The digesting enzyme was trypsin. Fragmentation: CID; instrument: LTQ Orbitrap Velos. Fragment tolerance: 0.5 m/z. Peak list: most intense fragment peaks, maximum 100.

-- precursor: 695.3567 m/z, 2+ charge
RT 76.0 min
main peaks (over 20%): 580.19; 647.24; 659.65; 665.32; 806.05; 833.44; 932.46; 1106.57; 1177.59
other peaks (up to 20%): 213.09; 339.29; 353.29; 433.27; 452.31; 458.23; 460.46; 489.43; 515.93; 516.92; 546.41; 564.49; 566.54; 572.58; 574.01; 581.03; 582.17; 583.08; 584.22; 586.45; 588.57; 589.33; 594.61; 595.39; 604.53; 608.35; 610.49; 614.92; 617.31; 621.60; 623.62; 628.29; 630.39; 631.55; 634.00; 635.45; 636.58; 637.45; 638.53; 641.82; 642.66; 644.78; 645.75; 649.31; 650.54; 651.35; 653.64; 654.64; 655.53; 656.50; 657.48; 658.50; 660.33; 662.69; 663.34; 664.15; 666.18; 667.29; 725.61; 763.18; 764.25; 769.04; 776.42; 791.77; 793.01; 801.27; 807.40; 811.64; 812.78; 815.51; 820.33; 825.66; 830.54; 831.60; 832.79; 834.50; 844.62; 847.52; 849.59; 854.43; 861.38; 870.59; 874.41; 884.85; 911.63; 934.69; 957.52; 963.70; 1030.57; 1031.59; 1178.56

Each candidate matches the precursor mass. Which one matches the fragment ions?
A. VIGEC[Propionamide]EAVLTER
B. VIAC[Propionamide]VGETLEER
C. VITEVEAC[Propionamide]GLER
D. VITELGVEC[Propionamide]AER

Which one? B, VIAC[Propionamide]VGETLEER.

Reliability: fairly high
Labelled peaks:
mz,ion
433.27,y(3)
458.23,b(4)
546.41,y(4)
589.33,y(10)(2+)
630.39,y(5)-NH3
647.24,y(5)
776.42,y(6)
815.51,y(7)-H2O
833.44,y(7)
834.50,y(7) M+1
932.46,y(8)
957.52,b(9)
1106.57,y(9)
1177.59,y(10)
1178.56,y(10) M+1